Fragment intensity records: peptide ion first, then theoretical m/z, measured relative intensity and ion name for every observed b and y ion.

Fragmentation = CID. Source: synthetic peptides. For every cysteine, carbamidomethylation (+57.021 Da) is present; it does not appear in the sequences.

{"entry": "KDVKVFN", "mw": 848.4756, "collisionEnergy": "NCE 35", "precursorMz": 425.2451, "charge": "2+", "mz_array": [721.388, 606.361, 280.129, 717.429, 359.218, 133.061, 343.198, 471.293, 507.293, 570.361, 244.129], "intensity_array": [1.00, 0.29, 0.19, 0.19, 0.14, 0.10, 0.10, 0.10, 0.10, 0.10, 0.05], "label": ["y6", "y5", "y2", "b6", "b6^2+", "y1", "b3", "b4", "y4", "b5", "b2"]}

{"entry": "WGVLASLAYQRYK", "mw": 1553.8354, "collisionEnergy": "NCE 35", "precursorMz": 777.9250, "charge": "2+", "mz_array": [1028.552, 828.436, 1099.589, 757.399, 606.840, 941.520, 684.885, 343.176, 1212.674, 594.336, 466.277, 656.375, 244.108, 527.298, 623.341, 727.414, 1245.674, 1408.737, 550.298, 614.330, 704.872, 456.261, 310.176, 414.722, 514.780, 798.451, 961.514, 1089.573, 471.264, 1368.763, 1311.742], "intensity_array": [1.00, 0.86, 0.71, 0.69, 0.44, 0.38, 0.32, 0.24, 0.24, 0.22, 0.20, 0.19, 0.13, 0.12, 0.11, 0.11, 0.11, 0.10, 0.09, 0.09, 0.08, 0.07, 0.05, 0.05, 0.05, 0.05, 0.04, 0.04, 0.02, 0.02, 0.01], "label": ["y8", "y6", "y9", "y5", "y10^2+", "y7", "y12^2+", "b3", "y10", "y4", "y3", "y11^2+", "b2", "b5", "b11^2+", "b7", "b11", "b12", "y9^2+", "b6", "b12^2+", "b4", "y2", "y6^2+", "y8^2+", "b8", "b9", "b10", "y7^2+", "y12", "y11"]}

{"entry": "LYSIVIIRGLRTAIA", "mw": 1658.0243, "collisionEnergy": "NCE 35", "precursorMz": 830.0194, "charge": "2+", "mz_array": [785.496, 701.430, 728.954, 642.911, 958.608, 691.946, 693.435, 364.187, 1128.714, 531.325, 644.409, 773.477, 508.319, 648.430, 277.155, 576.339, 1083.700, 970.616, 689.423, 802.507, 1015.630, 1182.768, 542.353, 591.888, 477.271, 857.532, 1284.815, 429.269, 485.811, 1382.884, 1456.900, 375.224, 1295.852], "intensity_array": [1.00, 0.67, 0.42, 0.37, 0.35, 0.21, 0.17, 0.16, 0.14, 0.12, 0.12, 0.11, 0.10, 0.10, 0.08, 0.08, 0.08, 0.07, 0.06, 0.06, 0.06, 0.06, 0.05, 0.05, 0.04, 0.04, 0.03, 0.02, 0.02, 0.02, 0.02, 0.01, 0.01], "label": ["b14^2+", "y7", "b13^2+", "b11^2+", "b8", "y13^2+", "b12^2+", "b3", "b10", "y5", "y6", "y14^2+", "b9^2+", "y12^2+", "b2", "b5", "y10", "y9", "b6", "b7", "b9", "y11", "y10^2+", "y11^2+", "b4", "y8", "b11", "y8^2+", "y9^2+", "y13", "b13", "y4", "y12"]}

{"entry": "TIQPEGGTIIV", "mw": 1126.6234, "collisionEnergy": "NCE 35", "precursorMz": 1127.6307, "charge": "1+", "mz_array": [1010.552, 897.468, 785.440, 913.499, 784.384, 683.336, 569.293, 626.314], "intensity_array": [1.00, 0.94, 0.90, 0.30, 0.19, 0.10, 0.04, 0.02], "label": ["b10", "b9", "y8", "y9", "b8", "b7", "b5", "b6"]}

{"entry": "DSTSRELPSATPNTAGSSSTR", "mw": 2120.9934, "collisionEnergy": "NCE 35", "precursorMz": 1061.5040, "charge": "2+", "mz_array": [1003.991, 1333.634, 977.465, 1044.496, 1446.718, 789.374, 960.474, 1145.543, 676.290, 1078.512, 547.247, 973.458, 1575.761, 594.284, 665.321, 866.435, 1149.549], "intensity_array": [1.00, 0.14, 0.08, 0.08, 0.05, 0.04, 0.04, 0.04, 0.03, 0.03, 0.02, 0.02, 0.02, 0.01, 0.01, 0.01, 0.01], "label": ["y20^2+", "y14", "y10", "b10", "y15", "b7", "y19^2+", "b11", "b6", "y11", "b5", "b9", "y16", "y6", "y7", "y17^2+", "y12"]}

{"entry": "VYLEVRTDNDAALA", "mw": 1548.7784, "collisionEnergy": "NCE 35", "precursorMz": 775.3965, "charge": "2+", "mz_array": [730.873, 674.331, 1347.654, 760.435, 638.812, 946.459, 587.789, 644.331, 790.358, 604.334, 861.483, 1276.617, 505.266, 689.310, 725.862, 523.267, 574.283, 1045.527, 1090.553, 1174.570, 1205.580, 431.245, 976.510, 1287.654, 263.139, 460.240, 488.759, 545.780, 603.293], "intensity_array": [1.00, 0.61, 0.17, 0.13, 0.11, 0.08, 0.06, 0.06, 0.06, 0.05, 0.05, 0.05, 0.04, 0.04, 0.04, 0.03, 0.03, 0.03, 0.03, 0.03, 0.03, 0.02, 0.02, 0.02, 0.01, 0.01, 0.01, 0.01, 0.01], "label": ["b13^2+", "b12^2+", "b12", "b6", "b11^2+", "y9", "y11^2+", "y12^2+", "y8", "b5", "b7", "b11", "b4", "y7", "y13^2+", "y10^2+", "y6", "y10", "b9", "y11", "b10", "b7^2+", "b8", "y12", "b2", "y5", "b8^2+", "b9^2+", "b10^2+"]}

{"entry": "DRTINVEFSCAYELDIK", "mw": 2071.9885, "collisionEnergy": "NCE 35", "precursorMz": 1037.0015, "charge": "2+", "mz_array": [1813.806, 979.488, 975.489, 828.421, 963.949, 1585.695, 1698.779, 793.351, 1293.589, 699.378, 1011.482, 1222.552, 1245.582, 1456.653, 851.451, 780.414, 901.438, 907.407, 1098.514, 1926.890, 486.267, 488.308, 617.350, 687.816, 728.830, 737.350, 849.893, 850.914, 1062.521, 1374.625, 549.760, 600.310, 647.298, 794.372, 1473.693, 375.224, 506.244, 1587.736], "intensity_array": [1.00, 0.97, 0.61, 0.33, 0.24, 0.24, 0.24, 0.21, 0.21, 0.18, 0.18, 0.18, 0.18, 0.18, 0.15, 0.12, 0.12, 0.12, 0.12, 0.12, 0.09, 0.09, 0.09, 0.09, 0.09, 0.09, 0.09, 0.09, 0.09, 0.09, 0.06, 0.06, 0.06, 0.06, 0.06, 0.03, 0.03, 0.03], "label": ["b15", "y16^2+", "b8", "b7", "b16^2+", "b13", "b14", "b13^2+", "b11", "b6", "y8", "b10", "y10", "b12", "y7", "y6", "y15^2+", "b15^2+", "y9", "b16", "b4", "y4", "y5", "y11^2+", "b12^2+", "y12^2+", "b14^2+", "y14^2+", "b9", "y11", "y9^2+", "b5", "b11^2+", "y13^2+", "y12", "y3", "y8^2+", "y13"]}

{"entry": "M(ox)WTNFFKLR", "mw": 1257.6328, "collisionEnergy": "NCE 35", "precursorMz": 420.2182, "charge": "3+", "mz_array": [463.266, 556.306, 334.122, 412.742, 175.119, 288.203], "intensity_array": [1.00, 0.25, 0.10, 0.10, 0.05, 0.05], "label": ["y7^2+", "y8^2+", "b2", "y6^2+", "y1", "y2"]}

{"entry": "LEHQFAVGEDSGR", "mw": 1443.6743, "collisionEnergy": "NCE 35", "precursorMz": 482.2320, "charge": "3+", "mz_array": [620.263, 413.216, 434.199, 563.242, 726.357, 825.425, 360.170, 310.635, 363.682, 506.248, 719.332, 441.727, 319.172, 469.222, 563.762, 601.781, 607.278, 882.447, 395.688, 655.320, 232.140, 380.193, 175.119, 243.134, 282.125, 328.164, 666.302, 508.251, 533.252], "intensity_array": [1.00, 0.53, 0.46, 0.32, 0.31, 0.28, 0.27, 0.25, 0.23, 0.19, 0.18, 0.17, 0.14, 0.09, 0.09, 0.09, 0.05, 0.05, 0.04, 0.04, 0.03, 0.03, 0.02, 0.02, 0.02, 0.02, 0.02, 0.01, 0.01], "label": ["y6", "b7^2+", "y4", "y5", "b6", "b7", "y7^2+", "y6^2+", "b6^2+", "b9^2+", "y7", "b8^2+", "y3", "y9^2+", "b10^2+", "y11^2+", "b11^2+", "b8", "y8^2+", "b5", "y2", "b3", "y1", "b2", "y5^2+", "b5^2+", "y12^2+", "b4", "y10^2+"]}

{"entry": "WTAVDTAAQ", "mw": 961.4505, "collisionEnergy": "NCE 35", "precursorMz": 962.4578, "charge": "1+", "mz_array": [816.389, 745.352, 573.267, 675.331, 674.314, 604.294, 458.240, 505.225, 359.171, 776.378, 390.198], "intensity_array": [1.00, 0.50, 0.12, 0.11, 0.10, 0.08, 0.07, 0.07, 0.05, 0.02, 0.01], "label": ["b8", "b7", "b5", "y7", "b6", "y6", "b4", "y5", "b3", "y8", "y4"]}

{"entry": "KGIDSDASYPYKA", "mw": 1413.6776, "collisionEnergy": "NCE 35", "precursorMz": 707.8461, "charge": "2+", "mz_array": [937.426, 1197.542, 478.266, 663.322, 1001.457, 616.294, 1286.590, 799.398, 414.235, 687.331, 641.329, 774.363, 615.288, 1116.484, 218.150, 517.743, 599.275, 1034.479, 643.799, 728.361, 381.213, 914.425, 299.208, 501.267, 1229.568, 469.217, 558.746], "intensity_array": [1.00, 0.60, 0.50, 0.42, 0.25, 0.22, 0.22, 0.18, 0.15, 0.14, 0.12, 0.12, 0.09, 0.09, 0.06, 0.06, 0.06, 0.06, 0.05, 0.04, 0.03, 0.03, 0.02, 0.02, 0.02, 0.01, 0.01], "label": ["b9", "b11", "y4", "b12^2+", "y9", "b6", "y12", "y7", "b4", "b7", "y5", "b8", "y11^2+", "y10", "y2", "b10^2+", "b11^2+", "b10", "y12^2+", "y6", "y3", "y8", "b3", "b5", "y11", "b9^2+", "y10^2+"]}

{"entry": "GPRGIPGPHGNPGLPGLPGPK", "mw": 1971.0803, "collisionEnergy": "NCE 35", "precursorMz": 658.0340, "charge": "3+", "mz_array": [520.773, 932.556, 635.362, 787.931, 665.398, 746.407, 398.240, 435.241, 481.288, 463.751, 1103.621, 620.844, 511.324, 597.810, 864.968, 835.504, 778.482, 569.299, 731.389, 913.495, 869.474, 568.345, 578.341, 732.415, 831.460, 1040.538, 1046.599, 366.711, 466.782, 836.458, 909.510, 244.166, 552.314, 802.949, 926.495, 284.676, 311.183, 389.745, 669.370, 697.881, 702.878, 301.187, 333.203, 368.204, 256.166, 418.255, 1307.697], "intensity_array": [1.00, 0.94, 0.62, 0.59, 0.50, 0.44, 0.38, 0.33, 0.31, 0.30, 0.27, 0.22, 0.20, 0.20, 0.20, 0.19, 0.17, 0.16, 0.16, 0.16, 0.12, 0.09, 0.09, 0.09, 0.09, 0.09, 0.09, 0.08, 0.08, 0.08, 0.08, 0.06, 0.06, 0.06, 0.06, 0.05, 0.05, 0.05, 0.05, 0.05, 0.05, 0.03, 0.03, 0.03, 0.02, 0.02, 0.02], "label": ["b11^2+", "y10", "b7", "b17^2+", "y7", "y16^2+", "y4", "b9^2+", "b5", "b10^2+", "y12", "y13^2+", "y5", "b13^2+", "b19^2+", "y9", "y8", "b12^2+", "b16^2+", "b20^2+", "b9", "y6", "b6", "b8", "y18^2+", "b11", "y11", "b8^2+", "y10^2+", "b18^2+", "y19^2+", "y2", "y12^2+", "y17^2+", "b10", "y6^2+", "b3", "y8^2+", "y14^2+", "y15^2+", "b15^2+", "y3", "y7^2+", "b4", "y5^2+", "y9^2+", "b14"]}

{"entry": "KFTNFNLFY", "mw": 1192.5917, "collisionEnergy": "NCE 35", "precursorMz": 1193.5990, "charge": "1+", "mz_array": [1012.525, 865.457, 638.330, 703.345, 752.373, 491.261, 556.277, 377.218, 442.234, 918.436, 1065.504], "intensity_array": [1.00, 0.49, 0.13, 0.09, 0.09, 0.04, 0.03, 0.02, 0.02, 0.02, 0.02], "label": ["b8", "b7", "b5", "y5", "b6", "b4", "y4", "b3", "y3", "y7", "y8"]}